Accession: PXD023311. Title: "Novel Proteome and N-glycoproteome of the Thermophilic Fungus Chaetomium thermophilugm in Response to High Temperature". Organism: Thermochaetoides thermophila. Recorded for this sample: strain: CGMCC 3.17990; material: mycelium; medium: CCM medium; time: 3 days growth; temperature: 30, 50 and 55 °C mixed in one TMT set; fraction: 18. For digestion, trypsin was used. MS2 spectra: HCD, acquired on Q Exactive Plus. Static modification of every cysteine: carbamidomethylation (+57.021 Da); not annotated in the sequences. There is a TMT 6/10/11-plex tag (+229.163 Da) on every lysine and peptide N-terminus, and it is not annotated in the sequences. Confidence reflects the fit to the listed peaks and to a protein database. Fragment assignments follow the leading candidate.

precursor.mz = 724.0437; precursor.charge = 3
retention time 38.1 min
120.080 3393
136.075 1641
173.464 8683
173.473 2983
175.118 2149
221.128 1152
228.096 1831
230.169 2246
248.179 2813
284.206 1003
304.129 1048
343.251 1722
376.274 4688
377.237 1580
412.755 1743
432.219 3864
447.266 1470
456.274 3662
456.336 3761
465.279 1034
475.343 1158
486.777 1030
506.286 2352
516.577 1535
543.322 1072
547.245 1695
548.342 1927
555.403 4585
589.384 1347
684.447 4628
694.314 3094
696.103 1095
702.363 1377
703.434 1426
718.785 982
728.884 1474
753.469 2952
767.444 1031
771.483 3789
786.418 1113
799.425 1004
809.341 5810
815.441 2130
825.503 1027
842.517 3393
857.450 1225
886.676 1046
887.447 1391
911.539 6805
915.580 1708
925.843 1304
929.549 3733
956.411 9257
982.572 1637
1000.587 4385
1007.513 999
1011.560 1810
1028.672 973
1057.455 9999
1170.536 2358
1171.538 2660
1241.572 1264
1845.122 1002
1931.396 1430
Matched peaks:
- y1, 175.118
- y4, 432.219
- y5, 547.245
- y6, 694.314
- y7, 809.341
- y8, 956.411
- y9, 1057.455
- y10, 1170.536
- y11, 1241.572
- b1, 343.251
- b2, 456.336
- b3, 555.403
- b4, 684.447
- b5, 771.483
- b6, 842.517
- b7, 929.549
- b8, 1000.587
- b5-H2O, 753.469
- b7-H2O, 911.539
- b8-H2O, 982.572
- immonium F, 120.080
- cleaved tag, 230.169
- y10 M+1, 1171.538
Matches:
- LIVESASALTFDFDAGER: almost certain, 99%
Calculated monoisotopic mass: 2169.1157 Da
Mass error: -2.9 ppm
Explained intensity: 56%
Backbone bonds with an ion: 15 of 17
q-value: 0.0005
Protein match: Peptidase A1 domain-containing protein (CTHT_0021410, G0S3I8)
Organism: Chaetomium thermophilum
Observed mass: 2169.109 Da
Order taken from the database: A15-E17